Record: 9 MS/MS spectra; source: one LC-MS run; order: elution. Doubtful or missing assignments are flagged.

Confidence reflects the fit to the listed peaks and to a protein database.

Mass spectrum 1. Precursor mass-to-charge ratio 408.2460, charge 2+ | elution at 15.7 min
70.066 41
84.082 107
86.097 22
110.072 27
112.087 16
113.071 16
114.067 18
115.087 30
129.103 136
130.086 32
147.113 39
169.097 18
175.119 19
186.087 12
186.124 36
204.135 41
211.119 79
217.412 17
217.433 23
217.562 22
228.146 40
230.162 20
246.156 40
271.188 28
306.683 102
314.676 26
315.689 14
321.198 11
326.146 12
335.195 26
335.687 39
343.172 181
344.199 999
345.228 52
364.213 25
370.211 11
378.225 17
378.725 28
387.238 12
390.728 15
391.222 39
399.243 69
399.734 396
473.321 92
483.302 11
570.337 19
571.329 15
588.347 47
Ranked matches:
1. ARDLRGK, probability 80%
2. none of these, probability 20%
What each peak is:
mz,ion
399.734,precursor-NH3 2+
343.172,b(3)
129.103,y(1)-H2O
84.082,K-NH3 immonium
306.683,b(5) 2+
473.321,y(4)
211.119,b(2)-NH3
399.243,precursor-H2O 2+
588.347,y(5)
204.135,y(2)
228.146,b(2)
147.113,y(1)
186.124,y(2)-H2O
130.086,y(1)-NH3
335.195,b(6) 2+
364.213,y(6)-NH3 2+
86.097,L/I immonium
570.337,y(5)-H2O
112.087,R-NH3 immonium
326.146,b(3)-NH3

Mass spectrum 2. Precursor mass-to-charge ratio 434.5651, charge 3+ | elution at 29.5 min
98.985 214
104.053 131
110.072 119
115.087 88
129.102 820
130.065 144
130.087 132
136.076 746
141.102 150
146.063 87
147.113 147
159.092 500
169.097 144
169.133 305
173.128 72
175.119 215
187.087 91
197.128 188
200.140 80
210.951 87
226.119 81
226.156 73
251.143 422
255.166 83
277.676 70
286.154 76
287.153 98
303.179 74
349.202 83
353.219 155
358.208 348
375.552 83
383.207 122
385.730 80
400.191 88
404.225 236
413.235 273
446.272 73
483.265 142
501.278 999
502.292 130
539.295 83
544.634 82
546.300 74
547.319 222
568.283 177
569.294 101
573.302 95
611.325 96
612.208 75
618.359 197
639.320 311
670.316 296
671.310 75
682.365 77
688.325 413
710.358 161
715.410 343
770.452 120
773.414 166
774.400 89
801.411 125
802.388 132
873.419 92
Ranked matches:
1. SEREVSLPTQR, probability 99%
Monoisotopic mass: 1300.6735 Da
Mass error: -0.0 ppm
Explained intensity: 27%
What each peak is:
mz,ion
501.278,y(4)
251.143,y(4) 2+
688.325,b(6)
670.316,b(6)-H2O
404.225,y(3)
175.119,y(1)
773.414,a(7)
483.265,y(4)-H2O
801.411,b(7)
286.154,y(2)-NH3
303.179,y(2)
Likely interfering peptide: AKPVWYAGRDPAAAPATGNKK (5+, m/z 434.64): y(1) 147.113, b(2) 200.140, y(4) 446.272, y(5) 547.319, y(6) 618.359, y(7) 715.410

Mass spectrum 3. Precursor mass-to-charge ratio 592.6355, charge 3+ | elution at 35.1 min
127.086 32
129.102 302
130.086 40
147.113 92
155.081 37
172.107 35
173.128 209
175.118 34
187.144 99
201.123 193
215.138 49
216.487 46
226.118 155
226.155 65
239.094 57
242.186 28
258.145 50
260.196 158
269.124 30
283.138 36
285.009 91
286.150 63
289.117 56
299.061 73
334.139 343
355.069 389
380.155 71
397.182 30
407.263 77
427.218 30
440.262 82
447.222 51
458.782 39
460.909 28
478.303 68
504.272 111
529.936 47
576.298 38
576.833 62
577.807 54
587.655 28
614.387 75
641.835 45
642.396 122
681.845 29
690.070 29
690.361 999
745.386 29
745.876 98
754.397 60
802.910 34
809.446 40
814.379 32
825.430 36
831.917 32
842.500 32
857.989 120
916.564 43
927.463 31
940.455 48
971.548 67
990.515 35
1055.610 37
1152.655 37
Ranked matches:
1. GGGPQPQFPGQREPAPR, probability 99%
Monoisotopic mass: 1774.8863 Da
Mass error: -0.9 ppm
Explained intensity: 32%
What each peak is:
mz,ion
690.361,y(12) 2+
504.272,y(9) 2+
745.876,y(13)-NH3 2+
440.262,y(4)
380.155,b(5)-NH3
754.397,y(13) 2+
577.807,y(10) 2+
641.835,y(11) 2+
283.138,internal GPQ
172.107,y(3) 2+
990.515,y(9)-NH3
175.118,y(1)
802.910,y(14) 2+
397.182,b(5)
269.124,b(4)
745.386,y(13)-H2O 2+
681.845,y(12)-NH3 2+

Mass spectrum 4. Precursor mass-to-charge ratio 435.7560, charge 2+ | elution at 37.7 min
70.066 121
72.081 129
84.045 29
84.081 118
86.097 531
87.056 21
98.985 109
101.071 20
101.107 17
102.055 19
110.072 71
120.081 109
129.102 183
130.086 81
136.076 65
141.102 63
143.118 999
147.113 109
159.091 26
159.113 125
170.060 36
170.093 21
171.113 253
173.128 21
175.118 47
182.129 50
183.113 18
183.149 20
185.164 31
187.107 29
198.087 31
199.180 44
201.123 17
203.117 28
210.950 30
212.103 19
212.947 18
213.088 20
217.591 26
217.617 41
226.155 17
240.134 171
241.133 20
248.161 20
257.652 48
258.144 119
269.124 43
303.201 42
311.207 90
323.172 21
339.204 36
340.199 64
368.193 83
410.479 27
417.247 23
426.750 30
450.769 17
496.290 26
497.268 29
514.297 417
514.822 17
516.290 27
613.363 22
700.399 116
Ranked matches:
1. GLSVPNGVK, probability 99%
Monoisotopic mass: 869.4971 Da
Mass error: +0.4 ppm
Explained intensity: 75%
What each peak is:
mz,ion
143.118,a(2)
86.097,L/I immonium
514.297,y(5)
171.113,b(2)
129.102,y(1)-H2O
240.134,b(3)-H2O
72.081,V immonium
159.113,internal SV-CO
70.066,P immonium
258.144,b(3)
84.081,K-NH3 immonium
700.399,y(7)
147.113,y(1)
368.193,internal VPNG
130.086,y(1)-NH3
257.652,y(5) 2+
269.124,internal PNG
303.201,y(3)
339.204,b(4)-H2O
426.750,precursor-H2O 2+
497.268,y(5)-NH3
187.107,internal SV
417.247,y(4)
613.363,y(6)
173.128,internal LS-CO
87.056,N immonium
212.103,internal PN
183.113,internal LS-H2O
201.123,internal LS
101.107,K immonium

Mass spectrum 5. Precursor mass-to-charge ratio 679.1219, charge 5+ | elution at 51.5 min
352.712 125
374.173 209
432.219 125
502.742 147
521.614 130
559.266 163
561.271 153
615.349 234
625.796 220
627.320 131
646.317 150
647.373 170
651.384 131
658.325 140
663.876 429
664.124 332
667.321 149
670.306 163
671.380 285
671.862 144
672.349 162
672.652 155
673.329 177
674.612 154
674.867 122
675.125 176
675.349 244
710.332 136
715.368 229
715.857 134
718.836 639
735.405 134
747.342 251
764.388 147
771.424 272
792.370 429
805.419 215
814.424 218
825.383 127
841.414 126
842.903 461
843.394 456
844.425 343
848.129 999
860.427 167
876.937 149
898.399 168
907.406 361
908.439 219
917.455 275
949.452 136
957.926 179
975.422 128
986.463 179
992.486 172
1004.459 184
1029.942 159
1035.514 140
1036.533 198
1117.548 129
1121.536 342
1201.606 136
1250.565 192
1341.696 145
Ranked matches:
1. TSSRPAM(ox)IGSLTDGSTETFWESGDEDKNKTK, probability 90%
Monoisotopic mass: 3390.5522 Da
Mass error: +6.2 ppm
Explained intensity: 40%
What each peak is:
mz,ion
718.836,y(12) 2+
842.903,y(14) 2+
843.394,b(8)-NH3
792.370,y(13) 2+
907.406,y(15) 2+
1121.536,y(10)
917.455,b(9)
747.342,b(7)
625.796,y(11) 2+
374.173,b(7) 2+
1250.565,y(11)
986.463,b(10)-H2O
957.926,y(16) 2+
898.399,y(15)-H2O 2+
860.427,b(8)
561.271,y(10) 2+
667.321,b(13) 2+
502.742,b(10) 2+
658.325,b(13)-H2O 2+
710.332,y(12)-NH3 2+
1201.606,b(12)-NH3
1117.548,b(11)
432.219,b(4)

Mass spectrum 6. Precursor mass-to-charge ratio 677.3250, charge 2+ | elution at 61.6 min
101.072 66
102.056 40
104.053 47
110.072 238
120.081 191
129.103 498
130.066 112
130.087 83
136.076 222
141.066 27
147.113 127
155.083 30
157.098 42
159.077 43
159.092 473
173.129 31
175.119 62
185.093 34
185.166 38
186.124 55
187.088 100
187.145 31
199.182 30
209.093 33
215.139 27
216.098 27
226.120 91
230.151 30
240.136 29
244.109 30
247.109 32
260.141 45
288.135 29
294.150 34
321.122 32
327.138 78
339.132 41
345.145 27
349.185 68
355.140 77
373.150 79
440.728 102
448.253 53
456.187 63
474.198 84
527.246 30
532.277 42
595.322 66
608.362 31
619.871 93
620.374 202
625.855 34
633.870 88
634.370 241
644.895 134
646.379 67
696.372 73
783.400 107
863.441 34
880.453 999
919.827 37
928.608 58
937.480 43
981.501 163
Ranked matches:
1. EGWTPSTFVSSR, probability 99%
Monoisotopic mass: 1352.6361 Da
Mass error: -0.5 ppm
Explained intensity: 47%
What each peak is:
mz,ion
880.453,y(8)
159.092,W immonium
120.081,F immonium
981.501,y(9)
783.400,y(7)
440.728,y(8) 2+
474.198,b(4)
373.150,b(3)
355.140,b(3)-H2O
696.372,y(6)
349.185,y(3)
595.322,y(5)
456.187,b(4)-H2O
175.119,y(1)
448.253,y(4)
260.141,internal WT-CO
159.077,a(2)
532.277,internal PSTFV
157.098,internal PS-CO
102.056,a(1)
185.093,internal PS
244.109,internal GW
288.135,internal WT

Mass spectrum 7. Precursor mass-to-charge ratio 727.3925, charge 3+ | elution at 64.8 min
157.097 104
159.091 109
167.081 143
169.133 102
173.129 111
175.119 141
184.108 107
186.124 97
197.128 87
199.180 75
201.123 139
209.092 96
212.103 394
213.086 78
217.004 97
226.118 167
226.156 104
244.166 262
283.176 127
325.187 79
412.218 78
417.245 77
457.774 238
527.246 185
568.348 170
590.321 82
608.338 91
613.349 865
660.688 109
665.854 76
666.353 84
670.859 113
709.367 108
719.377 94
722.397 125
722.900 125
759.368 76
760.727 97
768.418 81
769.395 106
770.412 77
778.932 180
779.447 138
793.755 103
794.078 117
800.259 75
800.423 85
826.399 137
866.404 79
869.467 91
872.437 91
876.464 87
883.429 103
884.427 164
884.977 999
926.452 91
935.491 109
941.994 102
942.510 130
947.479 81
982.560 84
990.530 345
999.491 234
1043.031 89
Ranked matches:
1. VTPNPDLLDLVQTADEKRR, probability 90%
Monoisotopic mass: 2179.1597 Da
Mass error: -1.8 ppm
Explained intensity: 32%
What each peak is:
mz,ion
884.977,y(15) 2+
990.530,y(17) 2+
778.932,y(13) 2+
175.119,y(1)
201.123,b(2)
722.900,y(12) 2+ 13C
722.397,y(12) 2+
173.129,a(2)
660.688,y(17) 3+
941.994,y(16) 2+
719.377,b(7)-H2O
608.338,y(10) 2+
876.464,y(15)-NH3 2+
666.353,y(11) 2+ 13C
947.479,b(9)-H2O
412.218,b(4)
665.854,y(11) 2+

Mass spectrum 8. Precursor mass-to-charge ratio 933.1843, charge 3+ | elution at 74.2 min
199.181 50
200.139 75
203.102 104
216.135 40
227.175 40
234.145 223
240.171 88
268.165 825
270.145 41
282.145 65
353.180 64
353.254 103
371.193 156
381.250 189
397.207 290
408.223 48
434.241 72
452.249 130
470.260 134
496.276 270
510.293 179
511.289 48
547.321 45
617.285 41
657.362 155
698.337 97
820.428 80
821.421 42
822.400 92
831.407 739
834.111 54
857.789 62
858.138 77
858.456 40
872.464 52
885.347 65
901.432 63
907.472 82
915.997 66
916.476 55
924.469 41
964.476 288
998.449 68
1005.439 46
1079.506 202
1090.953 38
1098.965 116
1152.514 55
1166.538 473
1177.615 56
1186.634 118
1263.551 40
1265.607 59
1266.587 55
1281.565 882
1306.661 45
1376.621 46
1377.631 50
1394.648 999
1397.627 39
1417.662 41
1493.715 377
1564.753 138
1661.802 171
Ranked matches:
1. IIAKGEELLSPLNLEQAAYARDALAK, probability 60%
2. none of these, probability 40%
What each peak is:
mz,ion
1186.634,y(22) 2+
907.472,y(17)-NH3 2+
200.139,y(2)-H2O
915.997,y(17) 2+
857.789,y(24) 3+
1177.615,y(11)
834.111,y(23) 3+
872.464,y(16) 2+
199.181,a(2)
1306.661,y(12)
227.175,b(2)

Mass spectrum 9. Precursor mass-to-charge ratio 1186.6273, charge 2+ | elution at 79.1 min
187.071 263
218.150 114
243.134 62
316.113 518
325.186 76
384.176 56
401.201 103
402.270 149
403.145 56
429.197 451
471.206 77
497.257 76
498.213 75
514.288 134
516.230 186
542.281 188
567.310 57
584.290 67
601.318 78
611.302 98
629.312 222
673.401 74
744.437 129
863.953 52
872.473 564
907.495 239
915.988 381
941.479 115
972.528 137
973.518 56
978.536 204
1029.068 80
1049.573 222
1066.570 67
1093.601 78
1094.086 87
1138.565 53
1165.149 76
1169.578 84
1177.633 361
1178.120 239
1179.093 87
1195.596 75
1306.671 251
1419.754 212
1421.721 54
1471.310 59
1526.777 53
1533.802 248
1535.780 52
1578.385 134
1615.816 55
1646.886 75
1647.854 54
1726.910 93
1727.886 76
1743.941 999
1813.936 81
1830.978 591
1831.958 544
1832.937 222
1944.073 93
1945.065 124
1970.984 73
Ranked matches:
1. GEELLSPLNLEQAAYARDALAK, probability 99%
Monoisotopic mass: 2371.2383 Da
Mass error: +0.7 ppm
Explained intensity: 76%
What each peak is:
mz,ion
1743.941,y(16)
1830.978,y(17)
872.473,y(16) 2+
316.113,b(3)
429.197,b(4)
915.988,y(17) 2+
1177.633,y(11)
187.071,b(2)
1306.671,y(12)
1533.802,y(14)
1178.120,precursor-NH3 2+
907.495,y(8)
1049.573,y(10)
629.312,b(6)
1419.754,y(13)
978.536,y(9)
542.281,b(5)
402.270,y(4)
972.528,y(18) 2+
514.288,a(5)
744.437,y(7)
1945.065,y(18) 13C
218.150,y(2)
401.201,a(4)
611.302,b(6)-H2O
1944.073,y(18)
1726.910,y(16)-NH3
1813.936,y(17)-NH3
1029.068,y(19) 2+
601.318,a(6)
1093.601,y(20) 2+
325.186,internal PLN
1646.886,y(15)
673.401,y(6)
1970.984,b(18)
1066.570,b(10)
243.134,internal EL
567.310,internal PLNLE
863.953,y(16)-NH3 2+

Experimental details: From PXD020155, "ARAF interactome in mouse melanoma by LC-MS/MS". This sample is of Mus musculus origin. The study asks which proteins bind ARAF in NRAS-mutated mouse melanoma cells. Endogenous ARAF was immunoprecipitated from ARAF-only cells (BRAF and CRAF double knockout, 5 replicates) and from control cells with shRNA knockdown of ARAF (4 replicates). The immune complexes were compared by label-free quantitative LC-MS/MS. Sample details: strain: NRAS-mutated mouse melanoma cells; material: cultured melanoma cells; medium: HAM F-12 with 10% fetal bovine serum; extract: anti-ARAF immunoprecipitation, on-bead tryptic digest. Cleaved with trypsin. Run on Q Exactive HF-X, fragmented with HCD.